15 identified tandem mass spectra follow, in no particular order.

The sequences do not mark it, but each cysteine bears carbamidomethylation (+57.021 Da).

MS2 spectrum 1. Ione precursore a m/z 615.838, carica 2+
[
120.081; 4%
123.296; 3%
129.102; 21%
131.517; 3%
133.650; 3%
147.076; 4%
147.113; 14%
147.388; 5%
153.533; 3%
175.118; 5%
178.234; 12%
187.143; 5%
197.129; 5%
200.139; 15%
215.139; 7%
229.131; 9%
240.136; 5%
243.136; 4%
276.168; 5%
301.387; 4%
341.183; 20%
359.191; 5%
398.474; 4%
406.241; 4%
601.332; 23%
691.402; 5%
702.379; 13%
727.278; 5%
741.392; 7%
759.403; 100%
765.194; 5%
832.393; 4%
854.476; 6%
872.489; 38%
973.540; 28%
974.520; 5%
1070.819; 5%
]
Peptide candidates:
1. GSITLGTPVETR (firm, 99%)
Explained intensity: 66%
Ion assignments: y1+ = 175.118; int(IT-CO) = 187.143; int(PV) = 197.129; int(IT) = 215.139; b3-H2O+ = 240.136; y2+ = 276.168; b4-H2O+ = 341.183; b4+ = 359.191; y5+ = 601.332; y6+ = 702.379; y7-H2O+ = 741.392; y7+ = 759.403; y8-H2O+ = 854.476; y8+ = 872.489; y9+ = 973.540

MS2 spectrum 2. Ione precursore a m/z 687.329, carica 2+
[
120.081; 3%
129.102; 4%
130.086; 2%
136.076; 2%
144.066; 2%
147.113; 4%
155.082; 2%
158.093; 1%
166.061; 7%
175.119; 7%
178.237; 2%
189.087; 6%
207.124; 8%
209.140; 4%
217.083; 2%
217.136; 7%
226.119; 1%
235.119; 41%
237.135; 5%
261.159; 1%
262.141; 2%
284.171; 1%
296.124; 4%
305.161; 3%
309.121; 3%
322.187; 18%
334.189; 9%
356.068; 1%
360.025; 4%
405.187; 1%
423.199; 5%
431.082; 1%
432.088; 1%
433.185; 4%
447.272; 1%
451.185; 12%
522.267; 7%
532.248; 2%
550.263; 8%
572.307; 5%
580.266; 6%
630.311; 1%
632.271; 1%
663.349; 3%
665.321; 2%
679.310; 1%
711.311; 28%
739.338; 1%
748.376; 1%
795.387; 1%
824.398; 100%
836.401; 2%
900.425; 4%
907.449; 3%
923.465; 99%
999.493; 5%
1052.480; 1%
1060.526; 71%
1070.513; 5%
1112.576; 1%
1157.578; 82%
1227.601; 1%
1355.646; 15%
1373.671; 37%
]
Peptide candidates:
1. DTPHVIMEEFR (firm, 99%)
Explained intensity: 77%
Organism: Trichoplusia ni
Ion assignments: immonium F = 120.081; y1-NH3+ = 158.093; y1+ = 175.119; a2+ = 189.087; int(PH-CO) = 207.124; int(HV-CO) = 209.140; b2+ = 217.083; int(PH) = 235.119; int(HV) = 237.135; b3-H2O+ = 296.124; y2-NH3+ = 305.161; y2+ = 322.187; int(PHV) = 334.189; b4-H2O+ = 433.185; int(PHVI) = 447.272; a5+ = 522.267; b5-H2O+ = 532.248; b5+ = 550.263; y4+ = 580.266; b6+ = 663.349; y5+ = 711.311; y6+ = 824.398; y7+ = 923.465; b9+ = 1052.480; y8+ = 1060.526; y9+ = 1157.578

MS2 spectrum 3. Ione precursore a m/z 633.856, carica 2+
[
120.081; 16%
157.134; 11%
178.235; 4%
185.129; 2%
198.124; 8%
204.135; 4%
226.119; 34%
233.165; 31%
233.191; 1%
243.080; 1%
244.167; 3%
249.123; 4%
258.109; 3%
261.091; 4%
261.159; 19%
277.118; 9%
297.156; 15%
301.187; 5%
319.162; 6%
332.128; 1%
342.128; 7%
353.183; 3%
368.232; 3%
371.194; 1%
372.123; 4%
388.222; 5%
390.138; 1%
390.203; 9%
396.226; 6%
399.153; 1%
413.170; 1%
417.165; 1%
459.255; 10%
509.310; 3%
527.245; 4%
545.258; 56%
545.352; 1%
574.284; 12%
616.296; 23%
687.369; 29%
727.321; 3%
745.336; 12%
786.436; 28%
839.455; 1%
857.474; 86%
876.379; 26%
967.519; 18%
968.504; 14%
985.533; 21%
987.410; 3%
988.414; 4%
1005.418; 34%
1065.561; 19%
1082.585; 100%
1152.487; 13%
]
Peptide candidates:
1. AIPQAVIDASGPK (firm, 99%)
Explained intensity: 58%
Organism: Trichoplusia ni
Ion assignments: a2+ = 157.134; b2+ = 185.129; int(PQ-CO) = 198.124; int(PQ) = 226.119; y2+ = 244.167; int(PQA) = 297.156; y3+ = 301.187; y4-NH3+ = 371.194; y4+ = 388.222; int(PQAV) = 396.226; y5+ = 459.255; int(PQAVI) = 509.310; y6+ = 574.284; y7+ = 687.369; y8+ = 786.436; y9-H2O+ = 839.455; y9+ = 857.474; y10-H2O+ = 967.519; y10-NH3+ = 968.504; y10+ = 985.533; y11-NH3+ = 1065.561; y11+ = 1082.585

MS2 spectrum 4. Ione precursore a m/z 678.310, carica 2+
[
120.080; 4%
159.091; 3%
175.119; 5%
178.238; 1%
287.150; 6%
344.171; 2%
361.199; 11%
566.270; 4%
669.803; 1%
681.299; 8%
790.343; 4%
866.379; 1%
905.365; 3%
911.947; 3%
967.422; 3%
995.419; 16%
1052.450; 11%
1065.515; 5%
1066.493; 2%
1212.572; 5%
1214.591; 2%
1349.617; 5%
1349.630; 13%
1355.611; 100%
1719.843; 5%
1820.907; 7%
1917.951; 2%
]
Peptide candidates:
1. FRFDDNAEWR (firm, 99%)
Explained intensity: 78%
Organism: Trichoplusia ni
Ion assignments: immonium F = 120.080; immonium W = 159.091; y1+ = 175.119; b2-NH3+ = 287.150; y2-NH3+ = 344.171; y2+ = 361.199; b4+ = 566.270; parent-NH3++ = 669.803; b5+ = 681.299; y6+ = 790.343; b7+ = 866.379; y7+ = 905.365; a8+ = 967.422; b8+ = 995.419; y8+ = 1052.450; parent+ = 1355.611

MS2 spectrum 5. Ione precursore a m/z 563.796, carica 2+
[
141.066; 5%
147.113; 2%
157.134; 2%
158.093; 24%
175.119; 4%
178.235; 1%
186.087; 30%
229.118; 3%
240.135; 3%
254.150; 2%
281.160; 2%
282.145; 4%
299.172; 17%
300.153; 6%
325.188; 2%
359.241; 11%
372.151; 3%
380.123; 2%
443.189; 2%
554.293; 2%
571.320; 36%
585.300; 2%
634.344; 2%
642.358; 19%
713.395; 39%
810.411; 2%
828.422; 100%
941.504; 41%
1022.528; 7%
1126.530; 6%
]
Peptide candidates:
1. NAIDAAPDALR (firm, 99%)
Explained intensity: 90%
Ion assignments: a2+ = 158.093; y1+ = 175.119; b2+ = 186.087; int(ID) = 229.118; int(AAP) = 240.135; b3-H2O+ = 281.160; b3-NH3+ = 282.145; b3+ = 299.172; int(AID) = 300.153; y3+ = 359.241; y5-NH3+ = 554.293; y5+ = 571.320; y6+ = 642.358; y7+ = 713.395; y8-H2O+ = 810.411; y8+ = 828.422; y9+ = 941.504

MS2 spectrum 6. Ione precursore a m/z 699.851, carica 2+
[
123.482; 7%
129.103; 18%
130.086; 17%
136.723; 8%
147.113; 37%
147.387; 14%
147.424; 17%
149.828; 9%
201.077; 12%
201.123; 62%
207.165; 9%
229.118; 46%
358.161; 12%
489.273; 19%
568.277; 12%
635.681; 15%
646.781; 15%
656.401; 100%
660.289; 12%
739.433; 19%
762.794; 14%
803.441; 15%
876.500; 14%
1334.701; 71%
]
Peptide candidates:
1. DLETHM[+15.9949]PLEGIK (good, 90%)
Explained intensity: 59%
Organism: Trichoplusia ni
Ion assignments: y1-H2O+ = 129.103; y1-NH3+ = 130.086; y1+ = 147.113; a2+ = 201.123; b2+ = 229.118; b3+ = 358.161; y6+ = 656.401; y7-CH4SO+ = 739.433; y7+ = 803.441; y8-CH4SO+ = 876.500

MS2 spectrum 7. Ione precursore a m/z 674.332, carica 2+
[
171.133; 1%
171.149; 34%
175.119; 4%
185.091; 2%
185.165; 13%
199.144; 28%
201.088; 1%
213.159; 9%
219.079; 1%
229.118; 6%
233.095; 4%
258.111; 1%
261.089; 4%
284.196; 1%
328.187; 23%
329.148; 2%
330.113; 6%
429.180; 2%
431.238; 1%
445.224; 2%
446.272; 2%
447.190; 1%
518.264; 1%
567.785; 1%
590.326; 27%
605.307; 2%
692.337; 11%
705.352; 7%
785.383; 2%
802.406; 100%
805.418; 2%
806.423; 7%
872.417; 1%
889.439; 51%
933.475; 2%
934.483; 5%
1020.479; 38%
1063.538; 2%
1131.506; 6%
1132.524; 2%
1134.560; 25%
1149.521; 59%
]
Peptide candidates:
1. VVEMSPDGSGTLR (firm, 99%)
Explained intensity: 80%
Ion assignments: a2+ = 171.149; y1+ = 175.119; int(SP) = 185.091; b2+ = 199.144; int(MS) = 219.079; int(VE) = 229.118; int(EM-CO) = 233.095; int(EM) = 261.089; b3+ = 328.187; y9++ = 445.224; y4+ = 446.272; int(VEMS) = 447.190; y6+ = 590.326; y7+ = 705.352; y8-NH3+ = 785.383; y8+ = 802.406; y9-NH3+ = 872.417; y9+ = 889.439; y10+ = 1020.479; y11-H2O+ = 1131.506; y11+ = 1149.521

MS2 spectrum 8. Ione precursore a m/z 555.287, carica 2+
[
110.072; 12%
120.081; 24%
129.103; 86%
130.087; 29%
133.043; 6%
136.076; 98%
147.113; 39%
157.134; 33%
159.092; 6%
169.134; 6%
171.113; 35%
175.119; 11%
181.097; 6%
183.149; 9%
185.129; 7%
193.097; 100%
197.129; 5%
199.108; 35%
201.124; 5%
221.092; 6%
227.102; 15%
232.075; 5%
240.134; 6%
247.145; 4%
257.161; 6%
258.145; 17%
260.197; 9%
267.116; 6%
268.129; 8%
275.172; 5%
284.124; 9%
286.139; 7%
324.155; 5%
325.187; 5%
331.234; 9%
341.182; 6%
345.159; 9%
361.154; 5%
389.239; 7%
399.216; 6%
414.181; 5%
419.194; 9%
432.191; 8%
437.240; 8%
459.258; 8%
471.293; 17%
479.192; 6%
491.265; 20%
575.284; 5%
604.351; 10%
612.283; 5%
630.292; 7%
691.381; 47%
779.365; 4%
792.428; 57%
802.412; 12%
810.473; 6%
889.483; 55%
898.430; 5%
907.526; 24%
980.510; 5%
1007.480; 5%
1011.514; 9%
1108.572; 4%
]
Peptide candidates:
1. GYPTSLCALK (firm, 99%)
Explained intensity: 72%
Ion assignments: y1-H2O+ = 129.103; y1-NH3+ = 130.087; immonium C(cam) = 133.043; immonium Y = 136.076; y1+ = 147.113; int(AL-CO) = 157.134; int(PT-CO) = 171.113; int(PT-H2O) = 181.097; int(AL) = 185.129; a2+ = 193.097; int(PT) = 199.108; int(SL) = 201.124; b2+ = 221.092; int(CA) = 232.075; y2+ = 260.197; int(PTS-H2O) = 268.129; int(PTS) = 286.139; y3+ = 331.234; int(LCA) = 345.159; int(SLC) = 361.154; b4+ = 419.194; int(SLCA) = 432.191; y4+ = 491.265; y5+ = 604.351; int(PTSLCA) = 630.292; y6+ = 691.381; y7+ = 792.428; y8+ = 889.483

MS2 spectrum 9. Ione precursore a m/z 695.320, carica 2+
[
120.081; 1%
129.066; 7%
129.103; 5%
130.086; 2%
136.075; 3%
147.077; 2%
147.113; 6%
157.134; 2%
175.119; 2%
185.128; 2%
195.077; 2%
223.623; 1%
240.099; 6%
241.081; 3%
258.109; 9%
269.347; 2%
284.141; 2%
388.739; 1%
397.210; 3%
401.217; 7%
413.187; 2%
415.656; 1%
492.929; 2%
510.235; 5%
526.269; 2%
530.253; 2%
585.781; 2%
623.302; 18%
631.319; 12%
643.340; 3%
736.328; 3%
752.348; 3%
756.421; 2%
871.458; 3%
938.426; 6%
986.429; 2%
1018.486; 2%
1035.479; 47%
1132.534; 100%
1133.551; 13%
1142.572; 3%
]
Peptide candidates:
1. EQPPWEPESYK (firm, 99%)
Explained intensity: 73%
Ion assignments: y1-H2O+ = 129.103; y1-NH3+ = 130.086; immonium Y = 136.075; y1+ = 147.113; b2-H2O+ = 240.099; b2-NH3+ = 241.081; b2+ = 258.109; int(PW) = 284.141; y3+ = 397.210; int(PPWE) = 510.235; y5+ = 623.302; int(PPWEPE) = 736.328; y6+ = 752.348; y7+ = 938.426; y8+ = 1035.479; y9+ = 1132.534

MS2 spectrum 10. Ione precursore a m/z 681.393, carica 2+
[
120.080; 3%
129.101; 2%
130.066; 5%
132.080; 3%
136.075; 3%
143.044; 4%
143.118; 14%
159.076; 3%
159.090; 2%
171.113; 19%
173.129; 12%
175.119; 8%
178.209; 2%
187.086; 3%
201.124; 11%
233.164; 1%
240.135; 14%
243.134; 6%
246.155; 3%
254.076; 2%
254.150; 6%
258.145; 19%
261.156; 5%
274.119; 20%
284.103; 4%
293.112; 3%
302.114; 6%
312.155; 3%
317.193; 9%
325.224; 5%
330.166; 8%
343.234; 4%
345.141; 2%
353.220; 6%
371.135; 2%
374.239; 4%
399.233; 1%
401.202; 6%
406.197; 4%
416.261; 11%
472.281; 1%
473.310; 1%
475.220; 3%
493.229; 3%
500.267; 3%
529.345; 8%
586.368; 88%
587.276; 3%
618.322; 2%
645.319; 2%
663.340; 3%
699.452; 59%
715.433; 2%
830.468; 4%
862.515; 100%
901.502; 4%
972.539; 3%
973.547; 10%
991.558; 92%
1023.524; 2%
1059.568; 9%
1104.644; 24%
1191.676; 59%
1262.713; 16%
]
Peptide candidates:
1. VASLEYLGLVAAR (firm, 99%)
Explained intensity: 84%
Ion assignments: immonium Y = 136.075; a2+ = 143.118; int(AS) = 159.076; b2+ = 171.113; int(SL-CO) = 173.129; y1+ = 175.119; int(SL) = 201.124; b3-H2O+ = 240.135; int(LE) = 243.134; y2+ = 246.155; b3+ = 258.145; int(EY) = 293.112; int(SLE-H2O) = 312.155; y3+ = 317.193; int(SLE) = 330.166; b4-H2O+ = 353.220; y4-NH3+ = 399.233; int(ASLE) = 401.202; int(LEY) = 406.197; y4+ = 416.261; int(SLEY) = 493.229; b5+ = 500.267; y5+ = 529.345; y6+ = 586.368; b6-H2O+ = 645.319; b6+ = 663.340; y7+ = 699.452; y8+ = 862.515; y9-H2O+ = 973.547; y9+ = 991.558; y10+ = 1104.644; y11+ = 1191.676; y12+ = 1262.713

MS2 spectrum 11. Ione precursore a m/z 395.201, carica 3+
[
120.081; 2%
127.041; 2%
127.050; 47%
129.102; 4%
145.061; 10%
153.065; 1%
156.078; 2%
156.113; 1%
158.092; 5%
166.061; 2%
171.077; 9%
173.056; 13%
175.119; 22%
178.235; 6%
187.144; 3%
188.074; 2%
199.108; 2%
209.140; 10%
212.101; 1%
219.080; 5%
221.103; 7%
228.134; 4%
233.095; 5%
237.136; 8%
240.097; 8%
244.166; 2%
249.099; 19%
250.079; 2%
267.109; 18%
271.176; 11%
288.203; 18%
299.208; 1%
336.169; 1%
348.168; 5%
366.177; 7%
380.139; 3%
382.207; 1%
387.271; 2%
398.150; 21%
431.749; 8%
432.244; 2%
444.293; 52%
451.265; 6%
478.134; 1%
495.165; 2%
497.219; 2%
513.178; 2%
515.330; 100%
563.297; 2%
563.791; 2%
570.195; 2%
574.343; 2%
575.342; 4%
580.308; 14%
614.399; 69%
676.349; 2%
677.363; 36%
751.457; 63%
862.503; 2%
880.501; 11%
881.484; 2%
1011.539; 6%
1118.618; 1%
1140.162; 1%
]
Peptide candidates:
1. GDMEHVAGVLR (firm, 99%)
Explained intensity: 72%
Ion assignments: a2+ = 145.061; y1-NH3+ = 158.092; b2+ = 173.056; y1+ = 175.119; int(HV-CO) = 209.140; int(VAG) = 228.134; int(HV) = 237.136; int(EH-H2O) = 249.099; int(EH) = 267.109; y2-NH3+ = 271.176; y2+ = 288.203; int(EHV-H2O) = 348.168; int(EHV) = 366.177; int(MEH-H2O) = 380.139; y3+ = 387.271; int(MEH) = 398.150; y8-H2O++ = 431.749; y8-NH3++ = 432.244; y4+ = 444.293; int(MEHV) = 497.219; int(DMEH) = 513.178; y5+ = 515.330; y10++ = 563.791; b5+ = 570.195; y6+ = 614.399; y7+ = 751.457; y8+ = 880.501; y9+ = 1011.539

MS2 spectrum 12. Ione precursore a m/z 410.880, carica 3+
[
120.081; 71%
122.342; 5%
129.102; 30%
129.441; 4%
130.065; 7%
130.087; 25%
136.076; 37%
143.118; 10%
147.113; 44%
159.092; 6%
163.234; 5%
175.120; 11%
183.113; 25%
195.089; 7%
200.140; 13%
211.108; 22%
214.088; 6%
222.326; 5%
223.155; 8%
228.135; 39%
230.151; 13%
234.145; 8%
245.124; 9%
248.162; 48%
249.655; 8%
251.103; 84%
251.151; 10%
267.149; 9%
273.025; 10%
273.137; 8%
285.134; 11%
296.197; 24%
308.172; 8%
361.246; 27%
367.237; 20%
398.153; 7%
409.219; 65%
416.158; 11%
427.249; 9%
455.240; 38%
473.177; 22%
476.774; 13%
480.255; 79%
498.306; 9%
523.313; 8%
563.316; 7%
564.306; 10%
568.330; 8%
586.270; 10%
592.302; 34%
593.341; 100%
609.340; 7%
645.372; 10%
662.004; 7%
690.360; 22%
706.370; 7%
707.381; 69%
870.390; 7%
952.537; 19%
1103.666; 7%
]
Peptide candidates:
1. DYHGLFHITK (firm, 99%)
Explained intensity: 43%
Ion assignments: immonium F = 120.081; y1-H2O+ = 129.102; y1-NH3+ = 130.087; immonium Y = 136.076; y1+ = 147.113; y2-H2O+ = 230.151; y2+ = 248.162; y4++ = 249.655; a2+ = 251.103; int(HGL) = 308.172; y3+ = 361.246; b3-H2O+ = 398.153; b3+ = 416.158; int(HGLF) = 455.240; b4+ = 473.177; y8++ = 476.774; y4+ = 498.306; b5+ = 586.270; y5+ = 645.372; b7+ = 870.390; y8+ = 952.537

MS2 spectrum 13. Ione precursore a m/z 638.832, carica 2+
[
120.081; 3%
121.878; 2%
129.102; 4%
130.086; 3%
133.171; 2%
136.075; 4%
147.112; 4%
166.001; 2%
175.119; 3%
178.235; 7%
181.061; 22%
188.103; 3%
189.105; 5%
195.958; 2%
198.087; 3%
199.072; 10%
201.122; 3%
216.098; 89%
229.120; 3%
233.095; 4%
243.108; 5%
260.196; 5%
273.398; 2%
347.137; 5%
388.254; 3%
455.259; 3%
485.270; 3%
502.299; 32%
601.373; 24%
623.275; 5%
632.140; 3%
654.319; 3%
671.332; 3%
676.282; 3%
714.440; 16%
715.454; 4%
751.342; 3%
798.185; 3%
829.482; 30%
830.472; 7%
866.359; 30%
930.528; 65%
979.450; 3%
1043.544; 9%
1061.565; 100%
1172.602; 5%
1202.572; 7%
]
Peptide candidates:
1. SQMTDIVNQLK (firm, 99%)
Explained intensity: 77%
Organism: Trichoplusia ni
Ion assignments: y1-H2O+ = 129.102; y1-NH3+ = 130.086; y1+ = 147.112; a2+ = 188.103; b2-H2O+ = 198.087; b2-NH3+ = 199.072; int(DI-CO) = 201.122; b2+ = 216.098; int(DI) = 229.120; int(MT) = 233.095; int(NQ) = 243.108; y2+ = 260.196; b3+ = 347.137; y3+ = 388.254; int(IVNQ) = 455.259; y4-NH3+ = 485.270; y4+ = 502.299; y5+ = 601.373; y6+ = 714.440; y7+ = 829.482; y8+ = 930.528; y9-H2O+ = 1043.544; y9+ = 1061.565; y10-NH3+ = 1172.602

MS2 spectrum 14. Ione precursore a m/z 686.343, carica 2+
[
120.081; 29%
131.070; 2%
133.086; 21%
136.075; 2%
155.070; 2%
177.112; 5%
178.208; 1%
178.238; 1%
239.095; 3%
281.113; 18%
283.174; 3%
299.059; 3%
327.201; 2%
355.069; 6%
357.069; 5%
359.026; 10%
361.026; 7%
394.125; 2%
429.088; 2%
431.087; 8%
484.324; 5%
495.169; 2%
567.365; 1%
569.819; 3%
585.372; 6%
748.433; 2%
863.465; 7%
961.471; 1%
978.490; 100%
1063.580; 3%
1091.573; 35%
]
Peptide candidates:
1. RTLLTYDDIFD (firm, 99%)
Explained intensity: 71%
Ion assignments: immonium F = 120.081; immonium Y = 136.075; y2+ = 281.113; int(YDD) = 394.125; b4+ = 484.324; int(TYDD) = 495.169; b5-H2O+ = 567.365; b5+ = 585.372; b6+ = 748.433; b7+ = 863.465; b8-NH3+ = 961.471; b8+ = 978.490; a9+ = 1063.580; b9+ = 1091.573

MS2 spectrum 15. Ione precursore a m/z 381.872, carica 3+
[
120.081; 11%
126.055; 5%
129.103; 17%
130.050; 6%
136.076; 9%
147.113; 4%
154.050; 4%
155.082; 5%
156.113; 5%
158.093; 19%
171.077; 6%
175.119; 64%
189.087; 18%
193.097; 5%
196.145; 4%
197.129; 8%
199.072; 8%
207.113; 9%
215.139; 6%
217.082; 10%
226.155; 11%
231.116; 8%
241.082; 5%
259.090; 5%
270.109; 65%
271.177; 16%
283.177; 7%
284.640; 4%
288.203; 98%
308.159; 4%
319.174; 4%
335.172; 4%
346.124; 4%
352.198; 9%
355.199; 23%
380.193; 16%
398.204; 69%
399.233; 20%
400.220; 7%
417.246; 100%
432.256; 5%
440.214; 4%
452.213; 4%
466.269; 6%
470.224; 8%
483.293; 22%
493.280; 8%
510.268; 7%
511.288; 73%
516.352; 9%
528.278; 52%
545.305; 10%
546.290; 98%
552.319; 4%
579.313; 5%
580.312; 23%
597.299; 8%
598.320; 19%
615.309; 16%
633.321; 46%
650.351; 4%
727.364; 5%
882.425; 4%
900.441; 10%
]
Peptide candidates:
1. KPGDLSEELR (firm, 99%)
Explained intensity: 81%
Ion assignments: int(PG) = 155.082; y1-NH3+ = 158.093; y1+ = 175.119; int(SE-CO) = 189.087; int(SE-H2O) = 199.072; int(SE) = 217.082; b2+ = 226.155; int(EE-H2O) = 241.082; int(EE) = 259.090; int(PGD) = 270.109; y2-NH3+ = 271.177; b3+ = 283.177; y2+ = 288.203; y5-H2O++ = 308.159; int(SEE) = 346.124; b4-H2O+ = 380.193; b4+ = 398.204; y3-H2O+ = 399.233; y3-NH3+ = 400.220; y3+ = 417.246; int(PGDLS) = 470.224; a5+ = 483.293; b5-H2O+ = 493.280; b5+ = 511.288; y4-H2O+ = 528.278; y4+ = 546.290; b6-H2O+ = 580.312; b6+ = 598.320; y5-H2O+ = 615.309; y5+ = 633.321; b7+ = 727.364; y8-H2O+ = 900.441

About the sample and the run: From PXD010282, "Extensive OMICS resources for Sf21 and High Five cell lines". The study's record names Spodoptera frugiperda and Trichoplusia ni. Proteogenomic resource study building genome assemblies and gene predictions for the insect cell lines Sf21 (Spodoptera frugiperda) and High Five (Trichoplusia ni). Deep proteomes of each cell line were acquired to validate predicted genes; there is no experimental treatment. Enzyme: trypsin. Multiply charged fragments may be listed at their singly charged m/z, since the data were charge-deconvoluted.